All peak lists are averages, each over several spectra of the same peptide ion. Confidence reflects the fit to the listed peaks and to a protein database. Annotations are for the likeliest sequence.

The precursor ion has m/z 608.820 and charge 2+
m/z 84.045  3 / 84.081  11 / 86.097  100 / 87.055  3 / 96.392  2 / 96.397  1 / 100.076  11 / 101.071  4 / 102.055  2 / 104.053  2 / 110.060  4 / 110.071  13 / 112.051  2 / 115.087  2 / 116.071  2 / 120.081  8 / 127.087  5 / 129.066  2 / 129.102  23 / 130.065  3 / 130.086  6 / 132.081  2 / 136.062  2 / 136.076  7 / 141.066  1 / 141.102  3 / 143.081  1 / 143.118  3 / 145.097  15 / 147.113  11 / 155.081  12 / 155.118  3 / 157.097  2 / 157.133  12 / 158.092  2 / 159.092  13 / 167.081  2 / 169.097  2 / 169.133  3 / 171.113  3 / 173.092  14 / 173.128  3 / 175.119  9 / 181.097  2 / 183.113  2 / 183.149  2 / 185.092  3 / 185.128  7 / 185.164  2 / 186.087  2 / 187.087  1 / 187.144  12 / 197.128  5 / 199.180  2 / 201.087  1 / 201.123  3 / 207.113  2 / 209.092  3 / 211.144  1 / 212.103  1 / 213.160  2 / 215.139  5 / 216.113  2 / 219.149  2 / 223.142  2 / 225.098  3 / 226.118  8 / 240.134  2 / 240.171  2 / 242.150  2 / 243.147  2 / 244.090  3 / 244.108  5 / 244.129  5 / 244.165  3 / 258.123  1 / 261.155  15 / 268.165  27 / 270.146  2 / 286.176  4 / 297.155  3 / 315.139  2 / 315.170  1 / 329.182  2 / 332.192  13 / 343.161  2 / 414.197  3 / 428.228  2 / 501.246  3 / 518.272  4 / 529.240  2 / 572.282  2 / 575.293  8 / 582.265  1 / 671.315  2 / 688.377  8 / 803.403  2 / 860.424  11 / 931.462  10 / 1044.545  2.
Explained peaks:
86.097  L/I immonium
268.165  b3-H2O
129.102  y1-H2O
261.155  y2
145.097  a2
173.092  b2
332.192  y3
159.092  W immonium
155.081  b2-H2O
187.144  int. TL-CO
157.133  int. LA-CO
84.081  K-NH3 immonium
860.424  y8
147.113  y1
931.462  y9
688.377  y6
575.293  y5
185.128  int. LA
130.086  y1-NH3
215.139  int. TL
244.108  int. GW
244.129  y2-NH3
197.128  int. TL-H2O
518.272  y4
286.176  b3
101.071  int. AG-CO
171.113  int. LG
501.246  y4-NH3
143.118  int. LG-CO
244.090  int. AGD
87.055  N immonium
129.066  int. AG
158.092  int. AN-CO
216.113  int. GW-CO
1044.545  y10
428.228  int. LGWA
803.403  y7
343.161  int. GDLG
242.150  int. LAG
315.139  int. GWA
243.147  y2-H2O
186.087  int. AN
258.123  int. WA
315.170  y3-NH3
Proposed sequence: ATLAGDLGWANK
ID confidence: confident
Mods: none
Elemental formula: C54H85N15O17
Calculated mass: 1215.6248 Da
Bond coverage: 10 of 11
Order not shown by the fragments: A1-T2

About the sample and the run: The sample material stems from Escherichia coli. The experiment used HCD for fragmentation.